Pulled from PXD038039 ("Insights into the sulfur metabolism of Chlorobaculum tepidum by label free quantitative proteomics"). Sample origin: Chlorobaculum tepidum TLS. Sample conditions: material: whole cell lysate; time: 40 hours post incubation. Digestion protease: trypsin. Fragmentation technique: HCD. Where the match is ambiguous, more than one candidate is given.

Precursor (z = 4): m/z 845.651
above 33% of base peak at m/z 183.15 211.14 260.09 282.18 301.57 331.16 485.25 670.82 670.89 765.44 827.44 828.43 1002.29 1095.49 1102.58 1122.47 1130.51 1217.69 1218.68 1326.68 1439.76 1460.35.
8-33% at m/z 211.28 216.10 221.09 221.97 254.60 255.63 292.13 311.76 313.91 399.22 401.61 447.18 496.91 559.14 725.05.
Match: YGGSQYVDSTATGPYETYLTSELMPHIDRK
P(correct): 60%
Neutral mass: 3378.575 Da
Annotation:
m/z 221.09: b2
m/z 765.44: y6
m/z 1326.68: y11
m/z 1439.76: y12